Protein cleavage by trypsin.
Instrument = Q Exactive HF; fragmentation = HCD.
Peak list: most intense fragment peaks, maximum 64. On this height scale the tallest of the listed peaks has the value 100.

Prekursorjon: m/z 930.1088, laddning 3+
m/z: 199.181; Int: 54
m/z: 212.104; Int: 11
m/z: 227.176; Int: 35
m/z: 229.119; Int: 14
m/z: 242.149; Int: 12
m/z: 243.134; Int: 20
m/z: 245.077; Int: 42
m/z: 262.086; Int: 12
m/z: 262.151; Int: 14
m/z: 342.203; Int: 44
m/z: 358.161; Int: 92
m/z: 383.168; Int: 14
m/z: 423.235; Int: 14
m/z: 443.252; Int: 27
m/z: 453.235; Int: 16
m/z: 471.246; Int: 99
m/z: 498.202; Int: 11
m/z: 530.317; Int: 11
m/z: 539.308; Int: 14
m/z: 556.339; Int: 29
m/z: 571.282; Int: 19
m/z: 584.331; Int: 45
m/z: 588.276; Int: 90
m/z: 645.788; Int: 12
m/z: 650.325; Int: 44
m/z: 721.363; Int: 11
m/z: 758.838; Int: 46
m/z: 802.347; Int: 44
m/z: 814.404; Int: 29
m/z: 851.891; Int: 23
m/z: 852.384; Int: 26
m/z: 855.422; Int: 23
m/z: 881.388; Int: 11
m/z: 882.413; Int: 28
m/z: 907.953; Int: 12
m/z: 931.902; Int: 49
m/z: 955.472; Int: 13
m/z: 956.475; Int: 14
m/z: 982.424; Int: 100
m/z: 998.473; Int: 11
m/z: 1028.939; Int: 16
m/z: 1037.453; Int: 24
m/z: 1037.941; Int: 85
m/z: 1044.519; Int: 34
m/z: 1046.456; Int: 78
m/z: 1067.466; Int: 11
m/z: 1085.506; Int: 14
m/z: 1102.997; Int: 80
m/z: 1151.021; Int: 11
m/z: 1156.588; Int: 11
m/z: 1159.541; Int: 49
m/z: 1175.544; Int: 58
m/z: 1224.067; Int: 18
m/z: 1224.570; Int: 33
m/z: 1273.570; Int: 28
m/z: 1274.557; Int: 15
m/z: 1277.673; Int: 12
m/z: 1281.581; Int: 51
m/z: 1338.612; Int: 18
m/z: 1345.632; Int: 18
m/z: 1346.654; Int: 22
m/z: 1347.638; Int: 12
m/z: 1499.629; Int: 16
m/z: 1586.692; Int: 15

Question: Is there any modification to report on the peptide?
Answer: Yes, the peptide carries carbamidomethylation on C9, carbamidomethylation on C15 and carbamidomethylation on C18.

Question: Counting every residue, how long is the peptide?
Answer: Length: 24 residues.

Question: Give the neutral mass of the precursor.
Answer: With 1.00728 as the proton mass, (m/z − 1.00728) × 3 = 2787.305 Da.

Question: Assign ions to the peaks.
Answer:
  199.181 a(2)
  227.176 b(2)
  229.119 int. LD
  242.149 int. LQ
  243.134 int. EL
  245.077 int. DE
  262.086 int. TC(cam)
  342.203 b(3)
  358.161 int. LDE
  443.252 a(4)
  453.235 b(4)-18
  471.246 b(4)
  530.317 y(5)
  556.339 a(5)
  584.331 b(5)
  588.276 y(10)^2
  645.788 y(11)^2
  758.838 y(13)^2
  802.347 y(14)^2
  851.891 y(15)^2
  931.902 y(16)^2
  982.424 y(17)^2
  1037.453 y(18)-18^2
  1037.941 y(18)-17^2
  1046.456 y(18)^2
  1102.997 y(19)^2
  1151.021 y(20)-17^2
  1159.541 y(20)^2
  1175.544 y(10)
  1224.067 y(21)^2
  1224.570 y(21)^2 M+1
  1281.581 y(22)^2
  1499.629 y(13)-17

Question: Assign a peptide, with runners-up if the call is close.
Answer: ILDELLQTC(cam)VSPEDC(cam)PVC(cam)EAAGRR
Est. probability: 0.99
Could also be: none in contention

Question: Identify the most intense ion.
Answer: The peak at m/z 982.424 comes from y(17)^2, that is, the last 17 residues (TCVSPEDCPVCEAAGRR), charge 2+.

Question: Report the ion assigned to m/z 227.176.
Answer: The identity of the m/z 227.176 peak is b(2): the first 2 residues (IL), charge 1+.

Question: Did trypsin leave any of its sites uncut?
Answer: 1, on the C-terminal side of R23.